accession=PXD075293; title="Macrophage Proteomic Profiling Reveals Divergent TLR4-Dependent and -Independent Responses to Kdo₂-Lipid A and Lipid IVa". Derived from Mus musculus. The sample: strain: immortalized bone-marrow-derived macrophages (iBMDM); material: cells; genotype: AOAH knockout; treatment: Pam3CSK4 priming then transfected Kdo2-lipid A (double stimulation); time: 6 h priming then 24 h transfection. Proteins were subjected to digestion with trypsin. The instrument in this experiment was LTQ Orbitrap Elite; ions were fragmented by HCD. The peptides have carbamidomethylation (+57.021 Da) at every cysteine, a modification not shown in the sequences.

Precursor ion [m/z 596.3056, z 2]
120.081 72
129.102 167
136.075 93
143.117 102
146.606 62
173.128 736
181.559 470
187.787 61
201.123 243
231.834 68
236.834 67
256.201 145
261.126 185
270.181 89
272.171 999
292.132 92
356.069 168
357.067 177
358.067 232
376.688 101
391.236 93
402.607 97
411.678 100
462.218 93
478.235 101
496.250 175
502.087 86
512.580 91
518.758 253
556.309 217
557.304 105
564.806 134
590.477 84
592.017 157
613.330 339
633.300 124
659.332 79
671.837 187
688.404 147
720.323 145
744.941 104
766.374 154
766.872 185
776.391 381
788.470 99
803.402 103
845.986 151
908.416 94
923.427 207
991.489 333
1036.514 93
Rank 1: SISTGLM[Oxidation]VDPR (90%)
Modified residues: oxidation on M7; Chemical formula: C49H86N14O18S; Monoisotopic mass: 1190.5965 Da; Precursor error: +0.1 ppm; Intensity explained: 30%; Backbone bonds with an ion: 4 of 10; From protein: WD repeat-containing protein 75 (Wdr75, Q3U821); Location: 334-344; Species: Mus musculus; Residues the ladder does not order: S1-I2, S3-T4, G5-L6, M7-D9, P10-R11
Annotated peaks:
* 272.171 = y2
* 173.128 = a2
* 991.489 = y9
* 201.123 = b2
* 496.250 = y9^2+
* 633.300 = y5
* 803.402 = y7